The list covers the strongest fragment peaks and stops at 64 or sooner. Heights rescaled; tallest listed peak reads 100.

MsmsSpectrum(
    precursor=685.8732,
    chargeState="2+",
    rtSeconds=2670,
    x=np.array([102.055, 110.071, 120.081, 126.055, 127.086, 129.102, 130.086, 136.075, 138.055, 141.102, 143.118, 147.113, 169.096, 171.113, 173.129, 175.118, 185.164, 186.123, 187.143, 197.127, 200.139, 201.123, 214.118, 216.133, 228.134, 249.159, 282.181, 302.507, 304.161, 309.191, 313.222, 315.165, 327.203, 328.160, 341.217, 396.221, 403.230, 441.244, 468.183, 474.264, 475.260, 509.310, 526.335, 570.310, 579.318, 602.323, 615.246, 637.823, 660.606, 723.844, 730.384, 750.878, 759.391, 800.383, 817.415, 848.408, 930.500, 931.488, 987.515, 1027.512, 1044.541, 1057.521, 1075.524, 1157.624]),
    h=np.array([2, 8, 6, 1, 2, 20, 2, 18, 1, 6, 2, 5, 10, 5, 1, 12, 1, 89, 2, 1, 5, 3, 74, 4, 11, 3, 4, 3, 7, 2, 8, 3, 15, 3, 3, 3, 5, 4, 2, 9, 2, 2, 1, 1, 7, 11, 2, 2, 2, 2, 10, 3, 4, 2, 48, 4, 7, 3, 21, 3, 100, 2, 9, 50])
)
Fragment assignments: 175.118 y_1, 304.161 y_2, 403.230 y_3, 474.264 y_4, 602.323 y_5, 730.384 y_6, 817.415 y_7, 930.500 y_8, 987.515 y_9, 1044.541 y_10, 1157.624 y_11, 579.318 y_11^2, 214.118 b_2, 327.203 b_3, 441.244 b_5, 800.383 y_7-NH3, 1027.512 y_10-NH3, 570.310 y_11-H2O^2, 309.191 b_3-H2O, 186.123 a_2, 143.118 int(IG-CO), 171.113 int(IG), 173.129 int(IS-CO), 201.123 int(IS), 228.134 int(IGG), 315.165 int(GGIS), 328.160 int(QQA), 341.217 int(IGGI), 102.055 imm(E)
Ranked matches:
* NVIGGISQQAVER (confidence 0.99)
PTMs: none | Elemental formula: C57H99N19O20 | Error: +0.3 ppm | Share of listed intensity explained: 77% | Bonds covered: 11 of 12 | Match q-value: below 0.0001 | Species: Nasonia vitripennis | Precursor neutral mass: 1369.732 Da

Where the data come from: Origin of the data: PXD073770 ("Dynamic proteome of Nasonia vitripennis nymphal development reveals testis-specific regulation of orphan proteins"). The sample originates from Nasonia vitripennis. Digest: trypsin. MS/MS acquired on Q Exactive HF.